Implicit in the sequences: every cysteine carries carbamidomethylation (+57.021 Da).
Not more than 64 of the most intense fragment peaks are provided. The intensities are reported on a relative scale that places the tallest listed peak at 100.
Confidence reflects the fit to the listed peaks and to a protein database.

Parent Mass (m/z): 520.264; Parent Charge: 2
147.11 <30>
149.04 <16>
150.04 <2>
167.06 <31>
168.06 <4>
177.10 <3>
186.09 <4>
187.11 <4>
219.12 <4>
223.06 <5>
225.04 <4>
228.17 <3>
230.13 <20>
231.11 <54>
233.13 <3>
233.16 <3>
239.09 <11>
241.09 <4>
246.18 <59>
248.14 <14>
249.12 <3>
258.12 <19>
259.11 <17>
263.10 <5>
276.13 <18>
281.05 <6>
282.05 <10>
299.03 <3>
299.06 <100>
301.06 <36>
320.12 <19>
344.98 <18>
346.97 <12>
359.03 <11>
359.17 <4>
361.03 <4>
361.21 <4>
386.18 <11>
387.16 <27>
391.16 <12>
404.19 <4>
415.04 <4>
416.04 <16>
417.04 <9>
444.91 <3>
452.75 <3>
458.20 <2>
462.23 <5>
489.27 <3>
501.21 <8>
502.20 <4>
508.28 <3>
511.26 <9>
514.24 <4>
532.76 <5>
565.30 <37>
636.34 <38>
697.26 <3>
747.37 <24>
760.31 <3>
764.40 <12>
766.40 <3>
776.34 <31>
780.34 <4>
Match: QFQAGFDVK
Estimated probability: 99%
Competing matches: none
Calculated monoisotopic mass: 1038.5134 Da | Explained intensity: 47% | Cleavages seen: 7 of 8 | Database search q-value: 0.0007 | Source protein: FecR protein domain-containing protein (B9G79_06095, A0A1Z3N6U7) | Residues: 137-145
Labelled peaks:
m/z 147.11: y1
m/z 228.17: y2-18
m/z 246.18: y2
m/z 248.14: a2
m/z 258.12: b2-18
m/z 259.11: b2-17
m/z 263.10: FD internal
m/z 276.13: b2
m/z 320.12: GFD internal
m/z 361.21: y3
m/z 386.18: b3-18
m/z 387.16: b3-17
m/z 391.16: AGFD internal
m/z 404.19: b3
m/z 458.20: b4-17
m/z 508.28: y4
m/z 511.26: prec-18^2+
m/z 514.24: b5-18
m/z 565.30: y5
m/z 636.34: y6
m/z 747.37: y7-17
m/z 764.40: y7
m/z 776.34: b7-18

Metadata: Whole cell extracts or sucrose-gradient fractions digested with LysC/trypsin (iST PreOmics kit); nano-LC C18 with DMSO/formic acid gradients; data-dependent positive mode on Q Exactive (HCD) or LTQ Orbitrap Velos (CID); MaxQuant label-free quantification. Recorded for this sample: organism: Bdellovibrio bacteriovorus; material: cells; extract: whole cell extract; method: Q Exactive, HCD, 120 min gradient. Peptides were produced with trypsin as the protease. Fragmentation method: HCD.